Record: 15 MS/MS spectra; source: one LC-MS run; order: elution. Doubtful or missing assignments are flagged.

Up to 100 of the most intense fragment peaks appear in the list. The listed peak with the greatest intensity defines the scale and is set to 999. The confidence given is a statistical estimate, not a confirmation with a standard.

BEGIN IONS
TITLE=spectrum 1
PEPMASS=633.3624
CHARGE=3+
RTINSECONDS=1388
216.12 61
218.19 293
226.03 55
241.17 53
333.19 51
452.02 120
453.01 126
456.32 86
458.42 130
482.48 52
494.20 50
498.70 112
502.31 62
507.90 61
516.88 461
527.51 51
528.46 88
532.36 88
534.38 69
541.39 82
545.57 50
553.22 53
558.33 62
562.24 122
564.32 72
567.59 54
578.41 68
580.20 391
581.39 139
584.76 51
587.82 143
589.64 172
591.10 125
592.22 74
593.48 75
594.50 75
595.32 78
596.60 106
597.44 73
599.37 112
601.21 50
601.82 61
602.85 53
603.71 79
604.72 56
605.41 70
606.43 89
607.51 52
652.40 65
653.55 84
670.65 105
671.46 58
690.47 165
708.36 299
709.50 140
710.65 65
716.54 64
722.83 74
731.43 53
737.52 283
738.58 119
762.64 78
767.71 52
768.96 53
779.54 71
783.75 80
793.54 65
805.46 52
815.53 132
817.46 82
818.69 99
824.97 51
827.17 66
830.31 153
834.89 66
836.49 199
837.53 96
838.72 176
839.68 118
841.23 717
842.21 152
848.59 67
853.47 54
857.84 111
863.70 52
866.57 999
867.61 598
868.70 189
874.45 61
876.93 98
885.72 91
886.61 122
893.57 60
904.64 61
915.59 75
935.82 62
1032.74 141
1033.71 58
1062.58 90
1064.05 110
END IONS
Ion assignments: no assignments
Peptide: not identified

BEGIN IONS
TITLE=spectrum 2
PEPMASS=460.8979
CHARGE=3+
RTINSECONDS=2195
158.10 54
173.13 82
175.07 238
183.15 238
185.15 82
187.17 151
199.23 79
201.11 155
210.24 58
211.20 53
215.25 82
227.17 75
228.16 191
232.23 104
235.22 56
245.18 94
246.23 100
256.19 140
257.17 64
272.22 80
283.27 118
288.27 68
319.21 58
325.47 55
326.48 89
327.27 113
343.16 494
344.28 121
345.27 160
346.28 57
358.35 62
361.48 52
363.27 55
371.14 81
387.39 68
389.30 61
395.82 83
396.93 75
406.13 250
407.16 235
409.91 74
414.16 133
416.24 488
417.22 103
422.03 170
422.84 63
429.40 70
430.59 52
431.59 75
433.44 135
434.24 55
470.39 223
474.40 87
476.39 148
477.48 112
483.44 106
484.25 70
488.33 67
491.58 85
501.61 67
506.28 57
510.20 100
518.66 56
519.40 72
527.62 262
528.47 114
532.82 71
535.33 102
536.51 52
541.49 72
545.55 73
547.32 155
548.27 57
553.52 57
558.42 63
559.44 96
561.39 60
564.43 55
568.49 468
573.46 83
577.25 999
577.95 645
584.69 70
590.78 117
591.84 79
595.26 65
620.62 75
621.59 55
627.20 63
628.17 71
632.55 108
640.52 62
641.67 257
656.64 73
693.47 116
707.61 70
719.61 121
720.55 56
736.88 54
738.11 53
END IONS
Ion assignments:
175.07 y1+ +R
232.23 y2+ +G
345.27 y3+ +L
416.24 y4+ +A
470.39 y9++
527.62 y10++ +D
577.25 y11++ +V
228.16 b2+ +VK
483.44 b9++
568.49 y11-H2O++
417.22 y4+ isotope
Peptide: VKVDEVGAEALGR, carrying a calcium ion in place of two protons (+37.947 Da) at an undetermined site
How sure: 90%

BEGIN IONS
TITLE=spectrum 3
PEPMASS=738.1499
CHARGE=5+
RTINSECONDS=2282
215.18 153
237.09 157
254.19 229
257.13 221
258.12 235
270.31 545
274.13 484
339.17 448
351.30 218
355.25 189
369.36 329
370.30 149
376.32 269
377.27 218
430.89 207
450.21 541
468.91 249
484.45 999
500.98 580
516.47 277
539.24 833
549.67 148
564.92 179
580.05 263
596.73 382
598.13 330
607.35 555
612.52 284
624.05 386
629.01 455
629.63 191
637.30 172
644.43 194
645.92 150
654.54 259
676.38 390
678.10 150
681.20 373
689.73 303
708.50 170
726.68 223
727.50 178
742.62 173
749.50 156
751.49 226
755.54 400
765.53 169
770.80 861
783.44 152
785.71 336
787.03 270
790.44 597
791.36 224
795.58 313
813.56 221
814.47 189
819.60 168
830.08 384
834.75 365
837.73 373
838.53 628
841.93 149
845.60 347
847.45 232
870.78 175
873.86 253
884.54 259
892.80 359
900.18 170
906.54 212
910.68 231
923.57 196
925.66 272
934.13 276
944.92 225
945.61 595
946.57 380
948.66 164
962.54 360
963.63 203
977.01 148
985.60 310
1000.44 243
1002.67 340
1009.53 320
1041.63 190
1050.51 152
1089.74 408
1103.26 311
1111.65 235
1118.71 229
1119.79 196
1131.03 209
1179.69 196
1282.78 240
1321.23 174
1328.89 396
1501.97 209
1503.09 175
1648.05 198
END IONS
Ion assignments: no assignments
Peptide: no reliable match

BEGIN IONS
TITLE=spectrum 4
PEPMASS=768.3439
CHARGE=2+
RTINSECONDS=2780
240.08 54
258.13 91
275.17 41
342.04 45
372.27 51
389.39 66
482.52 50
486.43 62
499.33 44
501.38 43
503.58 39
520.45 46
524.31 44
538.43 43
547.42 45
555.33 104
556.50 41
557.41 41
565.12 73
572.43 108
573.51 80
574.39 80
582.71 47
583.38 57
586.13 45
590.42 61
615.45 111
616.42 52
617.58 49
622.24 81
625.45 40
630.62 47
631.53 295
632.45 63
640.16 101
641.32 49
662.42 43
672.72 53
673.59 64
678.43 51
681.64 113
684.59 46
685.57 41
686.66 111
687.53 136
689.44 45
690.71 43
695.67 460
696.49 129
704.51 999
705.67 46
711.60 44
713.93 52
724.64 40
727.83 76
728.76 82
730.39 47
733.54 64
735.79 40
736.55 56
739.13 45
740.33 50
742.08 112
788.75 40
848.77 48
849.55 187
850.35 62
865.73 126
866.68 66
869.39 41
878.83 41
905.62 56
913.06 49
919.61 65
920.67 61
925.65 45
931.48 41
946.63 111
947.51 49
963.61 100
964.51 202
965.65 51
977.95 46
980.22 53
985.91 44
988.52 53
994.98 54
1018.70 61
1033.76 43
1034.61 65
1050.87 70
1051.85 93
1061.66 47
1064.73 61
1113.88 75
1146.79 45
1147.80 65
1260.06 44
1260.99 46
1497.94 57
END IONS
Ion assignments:
275.17 y2+ +QK
590.42 y5+ +SNN
704.51 y6+ +N
574.39 y9++ +E(ca)IY
946.63 b7+
258.13 y2-NH3+
705.67 y6+ isotope
947.51 b7+ isotope
Peptide: FLQEIYNSNNQK plus a calcium ion in place of two protons (+37.947 Da), site not determined
How sure: 90%

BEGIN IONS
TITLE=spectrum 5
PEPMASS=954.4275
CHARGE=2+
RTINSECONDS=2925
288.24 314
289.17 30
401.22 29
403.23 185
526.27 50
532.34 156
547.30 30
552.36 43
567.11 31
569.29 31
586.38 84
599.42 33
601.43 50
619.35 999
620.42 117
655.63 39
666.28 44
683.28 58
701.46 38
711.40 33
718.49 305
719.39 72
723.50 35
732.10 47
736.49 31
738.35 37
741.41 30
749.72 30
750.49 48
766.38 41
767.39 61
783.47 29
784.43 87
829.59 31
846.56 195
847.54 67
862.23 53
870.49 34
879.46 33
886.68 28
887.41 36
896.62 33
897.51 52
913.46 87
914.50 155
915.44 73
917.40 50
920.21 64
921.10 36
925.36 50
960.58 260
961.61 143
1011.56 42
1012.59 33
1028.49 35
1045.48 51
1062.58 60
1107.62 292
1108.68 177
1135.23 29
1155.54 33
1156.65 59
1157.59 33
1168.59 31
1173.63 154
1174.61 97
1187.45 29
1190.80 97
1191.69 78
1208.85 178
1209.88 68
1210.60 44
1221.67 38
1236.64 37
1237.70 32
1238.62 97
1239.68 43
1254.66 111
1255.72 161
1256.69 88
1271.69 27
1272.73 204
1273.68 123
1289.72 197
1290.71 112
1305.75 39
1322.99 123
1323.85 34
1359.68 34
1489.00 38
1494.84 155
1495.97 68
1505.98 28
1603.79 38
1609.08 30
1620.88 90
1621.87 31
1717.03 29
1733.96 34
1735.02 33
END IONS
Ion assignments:
288.24 y2+ +LR
403.23 y3+ +D
532.34 y4+ +E
619.35 y5+ +S
718.49 y6+ +V
846.56 y7+ +Q
960.58 y8+ +N
1107.62 y9+ +F
1208.85 y10+ +T
1322.99 y11+ +N
1494.84 y12+ +D(cam)
586.38 b5+
1062.58 b9+
1289.72 b11+ +QV
1620.88 b14+ +SED
1733.96 b15+ +L
601.43 y5-H2O+
701.46 y6-NH3+
829.59 y7-NH3+
1305.75 y11-NH3+
569.29 b5-NH3+
683.28 b6-NH3+
783.47 b7-H2O+
784.43 b7-NH3+
1045.48 b9-NH3+
1173.63 b10-NH3+
1271.69 b11-H2O+
1272.73 b11-NH3+
1359.68 b12-NH3+
1603.79 b14-NH3+
1190.80 b10+ or y10-H2O+
620.42 y5+ isotope
719.39 y6+ isotope
847.54 y7+ isotope
961.61 y8+ isotope
1108.68 y9+ isotope
1174.61 b10-NH3+ isotope
1209.88 y10+ isotope
1273.68 b11-NH3+ isotope
1290.71 b11+ isotope
1323.85 y11+ isotope
1495.97 y12+ isotope
1621.87 b14+ isotope
1735.02 b15+ isotope
Peptide: ANNND(cam)NTFNQVSEDLR
How sure: 45%
Other possibilities: (cam)-ANNNDNTFNQVSEDLR (prob. 30%)

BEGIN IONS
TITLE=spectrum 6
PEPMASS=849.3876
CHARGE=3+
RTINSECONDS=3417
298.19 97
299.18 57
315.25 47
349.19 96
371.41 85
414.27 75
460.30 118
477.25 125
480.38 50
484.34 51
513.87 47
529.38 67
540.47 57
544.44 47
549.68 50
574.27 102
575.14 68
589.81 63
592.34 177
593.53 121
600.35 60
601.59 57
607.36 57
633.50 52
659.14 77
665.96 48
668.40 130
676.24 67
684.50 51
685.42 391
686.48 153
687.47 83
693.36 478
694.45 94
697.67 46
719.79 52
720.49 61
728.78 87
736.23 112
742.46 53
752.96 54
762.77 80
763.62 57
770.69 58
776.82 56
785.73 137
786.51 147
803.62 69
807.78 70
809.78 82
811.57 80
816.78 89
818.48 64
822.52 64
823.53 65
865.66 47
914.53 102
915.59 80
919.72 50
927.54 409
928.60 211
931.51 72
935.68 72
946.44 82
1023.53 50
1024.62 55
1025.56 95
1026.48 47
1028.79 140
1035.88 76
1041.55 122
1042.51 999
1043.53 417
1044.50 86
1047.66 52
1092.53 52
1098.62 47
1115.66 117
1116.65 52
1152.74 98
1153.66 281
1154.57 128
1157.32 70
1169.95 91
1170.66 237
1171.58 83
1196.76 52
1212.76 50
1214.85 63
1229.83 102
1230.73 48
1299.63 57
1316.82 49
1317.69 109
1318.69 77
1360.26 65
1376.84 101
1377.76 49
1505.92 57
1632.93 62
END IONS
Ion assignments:
349.19 y3+ +DSK
477.25 y4+ +Q
592.34 y5+ +D
693.36 y6+ +T
927.54 y8+ +SF
1042.51 y9+ +N(deam)
1170.66 y10+ +Q
1317.69 y11+ +F
816.78 y14++ +NSN
931.51 y16++ +TQ
315.25 b2+ +WK
414.27 b3+ +V
529.38 b4+ +D
685.42 b6+ +GV
786.51 b7+ +T
914.53 b8+ +Q
1115.66 b10+ +NS
1376.84 b12+ +NF
752.96 b13++ +Q
1157.32 b20++
460.30 y4-NH3+
574.27 y5-H2O+
822.52 y7-H2O+
1025.56 y9-NH3+
1299.63 y11-H2O+
298.19 b2-NH3+
668.40 b6-NH3+
1098.62 b10-NH3+
686.48 b6+ isotope
694.45 y6+ isotope
928.60 y8+ isotope
1026.48 y9-NH3+ isotope
1043.53 y9+ isotope
1171.58 y10+ isotope
1318.69 y11+ isotope
1377.76 b12+ isotope
Peptide: WKVDGVTQNSNFQN(deam)SFTDQDSK
How sure: 80%
Other possibilities: WKVDGVTQNSNFQ(deam)NSFTDQDSK (prob. 5%)

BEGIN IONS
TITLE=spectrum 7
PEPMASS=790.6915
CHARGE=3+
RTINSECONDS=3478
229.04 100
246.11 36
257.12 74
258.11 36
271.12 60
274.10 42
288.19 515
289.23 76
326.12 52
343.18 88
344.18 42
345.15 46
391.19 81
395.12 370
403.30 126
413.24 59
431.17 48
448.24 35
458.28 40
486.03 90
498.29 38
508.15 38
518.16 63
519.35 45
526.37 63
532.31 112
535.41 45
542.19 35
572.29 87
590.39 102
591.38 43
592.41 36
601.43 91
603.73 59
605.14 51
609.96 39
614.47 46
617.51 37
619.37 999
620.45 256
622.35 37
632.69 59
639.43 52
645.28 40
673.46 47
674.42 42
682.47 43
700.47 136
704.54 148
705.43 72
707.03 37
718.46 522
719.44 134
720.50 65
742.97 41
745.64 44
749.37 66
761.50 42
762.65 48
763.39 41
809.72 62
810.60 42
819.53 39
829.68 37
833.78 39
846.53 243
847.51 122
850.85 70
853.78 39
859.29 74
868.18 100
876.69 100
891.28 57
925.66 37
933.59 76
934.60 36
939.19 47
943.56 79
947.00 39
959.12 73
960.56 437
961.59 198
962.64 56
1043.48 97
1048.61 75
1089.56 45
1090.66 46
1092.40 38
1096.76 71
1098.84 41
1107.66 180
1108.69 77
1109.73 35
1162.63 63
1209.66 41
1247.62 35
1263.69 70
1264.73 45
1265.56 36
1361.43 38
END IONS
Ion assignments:
288.19 y2+ +LR
403.30 y3+ +D
532.31 y4+ +E
619.37 y5+ +S
718.46 y6+ +V
846.53 y7+ +Q
960.56 y8+ +N
1107.66 y9+ +F
391.19 b4+
590.39 b6+ +KA
704.54 b7+ +N
819.53 b8+ +N(deam)
933.59 b9+ +N
1048.61 b10+ +D
1162.63 b11+ +N
1263.69 b12+ +T
876.69 b16++
601.43 y5-H2O+
700.47 y6-H2O+
943.56 y8-NH3+
572.29 b6-H2O+
591.38 b6+ isotope
620.45 y5+ isotope
705.43 b7+ isotope
847.51 y7+ isotope
934.60 b9+ isotope
961.59 y8+ isotope
1108.69 y9+ isotope
1264.73 b12+ isotope
Peptide: GDFAKANN(deam)NDNTFNQVSEDLR
How sure: 55%
Other possibilities: GDFAKANNN(deam)DNTFNQVSEDLR (prob. 30%); GDFAKAN(deam)NNDNTFNQVSEDLR (prob. 10%)

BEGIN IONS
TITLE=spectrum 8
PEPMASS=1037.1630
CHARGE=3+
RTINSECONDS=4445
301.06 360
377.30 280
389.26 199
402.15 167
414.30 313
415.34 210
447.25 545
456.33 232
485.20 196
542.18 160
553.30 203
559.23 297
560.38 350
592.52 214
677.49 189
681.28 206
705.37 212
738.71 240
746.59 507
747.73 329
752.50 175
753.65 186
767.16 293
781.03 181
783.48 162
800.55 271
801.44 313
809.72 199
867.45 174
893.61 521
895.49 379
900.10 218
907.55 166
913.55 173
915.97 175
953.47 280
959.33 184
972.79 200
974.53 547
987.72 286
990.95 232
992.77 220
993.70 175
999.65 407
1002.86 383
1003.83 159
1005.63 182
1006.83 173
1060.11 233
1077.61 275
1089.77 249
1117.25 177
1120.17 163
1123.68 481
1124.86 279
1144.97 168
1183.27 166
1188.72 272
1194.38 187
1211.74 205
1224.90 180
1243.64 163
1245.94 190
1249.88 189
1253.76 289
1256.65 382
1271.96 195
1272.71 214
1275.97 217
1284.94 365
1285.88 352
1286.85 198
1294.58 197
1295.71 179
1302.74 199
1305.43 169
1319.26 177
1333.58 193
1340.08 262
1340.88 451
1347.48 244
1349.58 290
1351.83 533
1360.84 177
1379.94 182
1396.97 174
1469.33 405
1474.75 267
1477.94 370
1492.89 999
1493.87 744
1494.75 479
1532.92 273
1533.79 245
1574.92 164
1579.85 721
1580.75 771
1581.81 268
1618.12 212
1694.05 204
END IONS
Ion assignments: no assignments
Peptide: none found

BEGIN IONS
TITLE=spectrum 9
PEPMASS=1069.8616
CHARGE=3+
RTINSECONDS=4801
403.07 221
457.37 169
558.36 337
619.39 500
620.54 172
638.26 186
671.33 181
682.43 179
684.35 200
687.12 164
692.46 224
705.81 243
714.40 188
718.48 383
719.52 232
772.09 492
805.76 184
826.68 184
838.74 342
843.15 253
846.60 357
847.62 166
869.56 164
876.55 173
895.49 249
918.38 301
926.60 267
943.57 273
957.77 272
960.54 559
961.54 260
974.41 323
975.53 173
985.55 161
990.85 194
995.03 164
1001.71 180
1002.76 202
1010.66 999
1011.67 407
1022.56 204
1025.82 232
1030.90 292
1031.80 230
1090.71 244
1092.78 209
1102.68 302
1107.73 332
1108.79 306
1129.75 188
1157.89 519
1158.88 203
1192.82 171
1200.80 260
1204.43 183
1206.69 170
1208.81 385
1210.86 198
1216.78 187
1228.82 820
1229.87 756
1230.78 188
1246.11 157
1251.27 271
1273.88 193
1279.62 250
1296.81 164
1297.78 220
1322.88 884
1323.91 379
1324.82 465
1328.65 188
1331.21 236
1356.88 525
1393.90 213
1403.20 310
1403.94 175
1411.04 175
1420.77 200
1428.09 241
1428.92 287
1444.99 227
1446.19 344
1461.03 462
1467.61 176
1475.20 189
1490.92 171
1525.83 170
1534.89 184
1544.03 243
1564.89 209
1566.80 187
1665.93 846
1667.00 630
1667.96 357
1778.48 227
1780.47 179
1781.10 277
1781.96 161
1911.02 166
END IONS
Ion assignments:
619.39 y5+
718.48 y6+ +V
846.60 y7+ +Q
960.54 y8+ +N
1107.73 y9+ +F
1208.81 y10+ +T
1322.88 y11+ +N
1665.93 y14+ +NND
1781.10 y15+ +N(deam)
926.60 y16++ +A
990.85 y17++ +K
843.15 y22+++
918.38 y24+++ +IL
1490.92 y26++ +VE
682.43 b6+
838.74 b7+ +R
895.49 b8+ +G
1010.66 b9+ +D
1228.82 b11+ +FA
1356.88 b12+ +K
1428.09 b13+ +A
1403.20 b25++
1461.03 b26++ +D
974.41 b26+++
1420.77 y12-NH3+
1534.89 y13-NH3+
1210.86 b11-H2O+
1129.75 a10+
1200.80 a11+
772.09 b14++ or y20+++
943.57 b17++ or y8-NH3+
1090.71 y9-NH3+ or y19-H2O++
620.54 y5+ isotope
719.52 y6+ isotope
847.62 y7+ isotope
961.54 y8+ isotope
1011.67 b9+ isotope
1229.87 b11+ isotope
1323.91 y11+ isotope
1667.00 y14+ isotope
1781.96 y15+ isotope
Peptide: NIVEILRGDFAKAN(deam)NNDNTFNQVSEDLR
How sure: 70%
Other possibilities: NIVEILRGDFAKANN(deam)NDNTFNQVSEDLR (prob. 10%); NIVEILRGDFAKANNN(deam)DNTFNQVSEDLR (prob. 10%); NIVEILRGDFAKANNNDN(deam)TFNQVSEDLR (prob. 5%)

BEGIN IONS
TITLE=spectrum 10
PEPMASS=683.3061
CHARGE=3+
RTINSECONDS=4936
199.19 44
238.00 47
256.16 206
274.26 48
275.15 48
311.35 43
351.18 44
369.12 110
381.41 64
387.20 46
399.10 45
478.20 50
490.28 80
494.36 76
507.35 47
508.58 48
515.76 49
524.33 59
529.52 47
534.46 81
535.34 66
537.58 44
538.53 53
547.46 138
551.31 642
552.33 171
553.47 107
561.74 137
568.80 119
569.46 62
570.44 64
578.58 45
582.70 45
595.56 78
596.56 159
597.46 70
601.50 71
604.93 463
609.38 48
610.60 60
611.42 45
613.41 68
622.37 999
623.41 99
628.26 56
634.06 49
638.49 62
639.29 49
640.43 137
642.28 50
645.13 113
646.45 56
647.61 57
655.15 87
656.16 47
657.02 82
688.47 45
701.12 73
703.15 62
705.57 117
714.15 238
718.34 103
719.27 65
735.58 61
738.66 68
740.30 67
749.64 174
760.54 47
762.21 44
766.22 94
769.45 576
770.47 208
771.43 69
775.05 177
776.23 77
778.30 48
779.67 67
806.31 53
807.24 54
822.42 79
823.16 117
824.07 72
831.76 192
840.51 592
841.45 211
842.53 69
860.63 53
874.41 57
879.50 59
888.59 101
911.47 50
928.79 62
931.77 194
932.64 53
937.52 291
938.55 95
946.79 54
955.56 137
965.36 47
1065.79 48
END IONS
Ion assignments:
494.36 y4+
551.31 y5+ +G
622.37 y6+ +A
769.45 y7+ +F
840.51 y8+ +A
955.56 y9+ +D
718.34 y13++
775.05 y14++ +L
831.76 y15++ +I
931.77 y17++ +SI
274.26 b3+ +DAS
387.20 b4+ +I
613.41 b6+ +IL
547.46 b10++
604.93 b11++ +D
640.43 b12++ +A
714.15 b13++ +F
749.64 b14++ +A
256.16 b3-H2O+
937.52 b18++ or y9-H2O+
552.33 y5+ isotope
623.41 y6+ isotope
770.47 y7+ isotope
841.45 y8+ isotope
Peptide: DASIILGQEQDAFAGGFDR, carrying a calcium ion in place of two protons (+37.947 Da) at an undetermined site
How sure: 90%

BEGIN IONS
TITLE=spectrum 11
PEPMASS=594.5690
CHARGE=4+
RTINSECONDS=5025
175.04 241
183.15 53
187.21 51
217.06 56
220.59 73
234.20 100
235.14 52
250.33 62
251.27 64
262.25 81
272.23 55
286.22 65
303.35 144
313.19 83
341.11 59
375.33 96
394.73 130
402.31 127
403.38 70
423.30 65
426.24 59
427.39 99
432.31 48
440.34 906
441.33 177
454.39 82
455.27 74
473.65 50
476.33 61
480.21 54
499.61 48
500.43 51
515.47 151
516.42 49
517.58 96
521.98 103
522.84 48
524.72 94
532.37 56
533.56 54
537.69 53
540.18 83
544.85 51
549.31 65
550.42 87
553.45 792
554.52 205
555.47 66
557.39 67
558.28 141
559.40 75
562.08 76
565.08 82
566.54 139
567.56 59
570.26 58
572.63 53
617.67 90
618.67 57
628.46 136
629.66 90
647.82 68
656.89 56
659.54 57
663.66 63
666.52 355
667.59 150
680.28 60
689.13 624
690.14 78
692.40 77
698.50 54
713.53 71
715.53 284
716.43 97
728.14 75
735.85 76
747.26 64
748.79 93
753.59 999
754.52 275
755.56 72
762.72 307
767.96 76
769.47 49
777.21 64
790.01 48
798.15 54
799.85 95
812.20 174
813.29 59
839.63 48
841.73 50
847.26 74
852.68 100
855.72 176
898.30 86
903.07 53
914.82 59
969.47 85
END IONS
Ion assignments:
175.04 y1+ +R
303.35 y2+ +K
440.34 y3+ +H
553.45 y4+ +L
666.52 y5+ +L
753.59 y6+ +S
852.68 y7+ +V
262.25 b2+ +NF
375.33 b3+ +I
698.50 b6+ +PLL
689.13 b12++
762.72 b13++ +F
812.20 b14++ +V
855.72 b15++ +S
454.39 b4-H2O+
234.20 a2+
441.33 y3+ isotope
554.52 y4+ isotope
667.59 y5+ isotope
754.52 y6+ isotope
Peptide: NFIPLLNPVSQDFVSLLHKR and a calcium ion in place of two protons (+37.947 Da), position not fixed by the fragments
How sure: 90%

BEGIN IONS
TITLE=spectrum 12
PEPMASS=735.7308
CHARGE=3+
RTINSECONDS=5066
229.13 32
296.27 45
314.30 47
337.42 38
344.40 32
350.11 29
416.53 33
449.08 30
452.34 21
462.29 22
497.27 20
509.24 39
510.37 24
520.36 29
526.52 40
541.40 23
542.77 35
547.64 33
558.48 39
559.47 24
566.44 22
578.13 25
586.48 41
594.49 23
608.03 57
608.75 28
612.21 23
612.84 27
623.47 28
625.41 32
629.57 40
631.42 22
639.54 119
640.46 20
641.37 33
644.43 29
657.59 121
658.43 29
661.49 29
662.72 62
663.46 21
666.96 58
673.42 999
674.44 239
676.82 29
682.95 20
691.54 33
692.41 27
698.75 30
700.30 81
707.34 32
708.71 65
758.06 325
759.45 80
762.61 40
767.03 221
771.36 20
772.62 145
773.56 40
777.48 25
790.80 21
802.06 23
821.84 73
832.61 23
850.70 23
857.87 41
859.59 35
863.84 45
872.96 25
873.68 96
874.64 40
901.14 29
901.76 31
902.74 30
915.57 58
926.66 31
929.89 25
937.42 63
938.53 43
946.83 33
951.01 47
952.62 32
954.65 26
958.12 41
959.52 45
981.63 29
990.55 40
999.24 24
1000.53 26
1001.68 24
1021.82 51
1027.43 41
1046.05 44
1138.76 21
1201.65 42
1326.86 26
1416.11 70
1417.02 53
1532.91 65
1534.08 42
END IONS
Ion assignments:
673.42 y6+
873.68 y8+ +TV
314.30 b3+ +ISL
657.59 b6+ +PFV
859.59 b8+ +N(deam)S
1532.91 b15+
767.03 b15++
639.54 b6-H2O+
758.06 b15-H2O++
772.62 y7+ or b7+
640.46 b6-H2O+ isotope
658.43 b6+ isotope
674.44 y6+ isotope
874.64 y8+ isotope
1534.08 b15+ isotope
Peptide: ISLPFVN(deam)SSVSSLTVPSSNIR
How sure: 55%

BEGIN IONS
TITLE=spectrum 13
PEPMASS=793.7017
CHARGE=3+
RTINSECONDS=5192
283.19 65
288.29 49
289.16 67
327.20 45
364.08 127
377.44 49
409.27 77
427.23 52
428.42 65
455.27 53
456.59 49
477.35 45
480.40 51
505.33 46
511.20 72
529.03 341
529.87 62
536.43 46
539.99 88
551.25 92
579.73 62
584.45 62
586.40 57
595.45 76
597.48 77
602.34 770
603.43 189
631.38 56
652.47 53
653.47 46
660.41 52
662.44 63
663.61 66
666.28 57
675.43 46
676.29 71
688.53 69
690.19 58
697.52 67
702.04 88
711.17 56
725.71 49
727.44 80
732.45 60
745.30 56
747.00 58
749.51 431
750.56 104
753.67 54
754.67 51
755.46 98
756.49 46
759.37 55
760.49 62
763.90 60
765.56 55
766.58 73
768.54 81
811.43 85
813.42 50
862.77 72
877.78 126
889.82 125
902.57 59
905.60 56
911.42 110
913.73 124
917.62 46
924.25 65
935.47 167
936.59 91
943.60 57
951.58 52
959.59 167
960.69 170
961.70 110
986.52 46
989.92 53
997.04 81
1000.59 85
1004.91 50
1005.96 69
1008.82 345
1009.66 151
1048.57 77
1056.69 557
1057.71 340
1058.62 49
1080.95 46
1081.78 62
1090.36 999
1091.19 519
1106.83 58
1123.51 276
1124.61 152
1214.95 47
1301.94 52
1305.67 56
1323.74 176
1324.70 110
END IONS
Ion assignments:
289.16 y2+ +NR
505.33 y4+ +SE
602.34 y5+ +P
749.51 y6+ +F
959.59 y8+ +PL
1056.69 y9+ +P
529.03 y9++
597.48 y10++ +D(na)
877.78 y15++
1008.82 y17++ +FD
1090.36 y18++ +Y
364.08 b3+ +TVY
1000.59 b8+
1323.74 b11+ +GED(na)
889.82 b15++
755.46 b6-H2O+
702.04 b12-H2O++
603.43 y5+ isotope
750.56 y6+ isotope
756.49 b6-H2O+ isotope
1324.70 b11+ isotope
Peptide: TVYFDFQVGEDPPLFPSENR and a sodium ion in place of a proton (+21.982 Da), position not fixed by the fragments
How sure: 90%

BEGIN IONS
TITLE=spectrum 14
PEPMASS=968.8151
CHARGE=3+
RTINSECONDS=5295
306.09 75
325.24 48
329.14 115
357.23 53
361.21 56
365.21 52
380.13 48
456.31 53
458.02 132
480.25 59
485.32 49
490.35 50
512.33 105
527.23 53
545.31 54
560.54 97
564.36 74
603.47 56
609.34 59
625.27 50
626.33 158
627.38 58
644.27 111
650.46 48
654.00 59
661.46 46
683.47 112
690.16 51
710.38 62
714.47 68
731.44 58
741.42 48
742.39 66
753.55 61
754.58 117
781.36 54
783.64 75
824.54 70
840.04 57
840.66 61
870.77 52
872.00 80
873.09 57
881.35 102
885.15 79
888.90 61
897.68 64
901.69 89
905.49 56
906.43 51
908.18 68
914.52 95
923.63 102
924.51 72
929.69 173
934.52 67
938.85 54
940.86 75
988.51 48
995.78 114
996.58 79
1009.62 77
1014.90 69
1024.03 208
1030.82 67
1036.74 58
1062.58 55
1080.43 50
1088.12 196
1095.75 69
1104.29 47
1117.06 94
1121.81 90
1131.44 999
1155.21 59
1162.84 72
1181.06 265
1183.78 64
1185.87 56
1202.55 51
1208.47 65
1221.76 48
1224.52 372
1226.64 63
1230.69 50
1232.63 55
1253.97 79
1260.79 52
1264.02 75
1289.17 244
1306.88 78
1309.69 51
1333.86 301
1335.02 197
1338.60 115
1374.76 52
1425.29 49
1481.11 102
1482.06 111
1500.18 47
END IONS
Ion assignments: no assignments
Peptide: no confident match

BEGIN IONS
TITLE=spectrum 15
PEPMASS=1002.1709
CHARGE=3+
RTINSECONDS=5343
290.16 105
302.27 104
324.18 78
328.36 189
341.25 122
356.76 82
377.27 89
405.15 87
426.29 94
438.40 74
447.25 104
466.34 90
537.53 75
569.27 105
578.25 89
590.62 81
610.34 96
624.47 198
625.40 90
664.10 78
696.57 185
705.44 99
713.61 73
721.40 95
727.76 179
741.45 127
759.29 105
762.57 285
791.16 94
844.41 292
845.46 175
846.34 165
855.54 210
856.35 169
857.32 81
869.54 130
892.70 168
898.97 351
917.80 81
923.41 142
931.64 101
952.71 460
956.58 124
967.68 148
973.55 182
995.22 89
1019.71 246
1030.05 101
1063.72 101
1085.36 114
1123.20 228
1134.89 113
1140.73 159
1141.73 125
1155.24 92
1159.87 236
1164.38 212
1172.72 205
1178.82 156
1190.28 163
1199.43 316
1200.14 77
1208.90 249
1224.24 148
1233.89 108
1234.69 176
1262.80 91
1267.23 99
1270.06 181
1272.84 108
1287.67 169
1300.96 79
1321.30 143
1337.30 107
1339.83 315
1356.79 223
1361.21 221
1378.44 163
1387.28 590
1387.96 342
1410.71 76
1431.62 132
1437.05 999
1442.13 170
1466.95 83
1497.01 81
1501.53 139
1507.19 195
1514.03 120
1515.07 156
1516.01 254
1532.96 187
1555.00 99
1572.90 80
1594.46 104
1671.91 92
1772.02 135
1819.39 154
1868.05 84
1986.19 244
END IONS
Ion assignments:
762.57 y7+
1019.71 y9+ +QE
1233.89 y11+ +TL
1208.90 y21++
328.36 b3+ +TII
1159.87 b11+
1515.07 b14+ +QNL
1772.02 b16+ +KE
1986.19 b18+ +TL
1172.72 b21++ +QET
1387.28 b25++
1437.05 b26++ +V
1199.43 b22-H2O++
1378.44 b25-H2O++
Peptide: TIISSSN(deam)ENLVQNLKETLQETAQETVN
How sure: 20%
Other possibilities: TIISSSNEN(deam)LVQNLKETLQETAQETVN (prob. 20%); TIISSSNENLVQ(deam)NLKETLQETAQETVN (prob. 5%); TIISSSNENLVQN(deam)LKETLQETAQETVN (prob. 5%)

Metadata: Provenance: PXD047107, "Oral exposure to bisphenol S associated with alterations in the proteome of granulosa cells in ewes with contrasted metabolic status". The sample under study is from Ovis aries. Conditions of this sample: strain: Ile-de-France; material: granulosa cells from preovulatory follicles; fraction: gel band 3. The peptides result from digestion with trypsin. Acquisition was done on LTQ Orbitrap Velos. Expect fragment mass errors of up to 0.5 m/z.